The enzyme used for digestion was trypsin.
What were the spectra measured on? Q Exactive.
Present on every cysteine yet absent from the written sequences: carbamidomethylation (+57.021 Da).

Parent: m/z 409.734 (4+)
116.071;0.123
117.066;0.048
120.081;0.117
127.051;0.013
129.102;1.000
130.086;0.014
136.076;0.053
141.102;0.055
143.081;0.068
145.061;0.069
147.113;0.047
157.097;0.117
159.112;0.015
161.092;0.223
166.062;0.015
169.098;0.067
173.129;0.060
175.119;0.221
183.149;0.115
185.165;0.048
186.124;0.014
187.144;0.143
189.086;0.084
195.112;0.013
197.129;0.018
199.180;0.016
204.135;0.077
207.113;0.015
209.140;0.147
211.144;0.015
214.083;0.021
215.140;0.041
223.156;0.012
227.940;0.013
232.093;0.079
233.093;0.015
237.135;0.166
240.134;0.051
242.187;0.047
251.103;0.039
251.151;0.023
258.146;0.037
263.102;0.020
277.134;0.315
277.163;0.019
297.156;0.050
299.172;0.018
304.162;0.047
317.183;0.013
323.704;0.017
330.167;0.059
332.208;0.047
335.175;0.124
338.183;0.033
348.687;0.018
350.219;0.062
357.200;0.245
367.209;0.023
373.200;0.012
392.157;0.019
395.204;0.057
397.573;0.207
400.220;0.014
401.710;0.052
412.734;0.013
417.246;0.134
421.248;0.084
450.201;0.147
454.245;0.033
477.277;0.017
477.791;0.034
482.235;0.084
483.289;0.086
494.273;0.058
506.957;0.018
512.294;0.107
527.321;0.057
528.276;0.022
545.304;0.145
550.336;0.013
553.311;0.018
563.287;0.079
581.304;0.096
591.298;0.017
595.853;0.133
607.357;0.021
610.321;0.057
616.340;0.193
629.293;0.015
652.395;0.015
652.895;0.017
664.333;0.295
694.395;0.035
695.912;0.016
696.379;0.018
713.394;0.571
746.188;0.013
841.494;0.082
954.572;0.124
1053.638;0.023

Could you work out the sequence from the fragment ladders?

The precursor sits at m/z 409.734 with charge 4+, so the neutral mass is 1634.907 Da.

y series | from C-terminus | start H2O + H+ (19.018):
y1 175.119: +156.101 = R
y2 304.162: +129.043 = E
y3 417.246: +113.084 = L/I
y4 545.304: +128.058 = Q
y5 616.340: +71.036 = A
y6 713.394: +97.054 = P
y7 841.494: +128.100 = K
y8 954.572: +113.078 = L/I
y9 1053.638: +99.066 = V
Intact peptide (MH+) less the final y ion: 582.28 = a gap (residues unknown)

Reading, N- to C-terminus: [582.28]VLKPAQLER (unresolved stretches are given as masses). L is written for L/I.

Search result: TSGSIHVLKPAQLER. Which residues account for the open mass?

The gap of 582.28 is TSGSIH, calculated 582.276.
The peptide's calculated mass is 1634.910 Da.

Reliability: 0.99
Labelled peaks: int(SG-CO) 117.066, int(SG-H2O) 127.051, int(PA-CO) 141.102, int(SG) 145.061, a2 161.092, int(PA) 169.098, y1 175.119, b2 189.086, int(HV-CO) 209.140, int(SGS-H2O) 214.083, int(IH-CO) 223.156, int(SGS) 232.093, int(SGS) iso1 233.093, int(HV) 237.135, int(LK) 242.187, int(IH) 251.151, int(PAQ) 297.156, y2 304.162, int(SIH) 338.183, y6-NH3²⁺ 348.687, int(IHV) 350.219, y6²⁺ 357.200, int(GSIH) 395.204, y10³⁺ 397.573, y3-NH3 400.220, y7-NH3²⁺ 412.734, y3 417.246, y7²⁺ 421.248, y8²⁺ 477.791, y14³⁺ 512.294, y9²⁺ 527.321, y4-NH3 528.276, y4 545.304, y10²⁺ 595.853, y5 616.340, y11²⁺ 652.395, y11²⁺ iso1 652.895, y12²⁺ 695.912, y6 713.394, y7 841.494, y8 954.572, y9 1053.638
Looks chimeric with: GVTLDMGK/2 at m/z 410.71, with y1 147.113, b2 157.097, y2 204.135, b3 258.146, y3 335.175, y4 450.201, y5 563.287, y6 664.333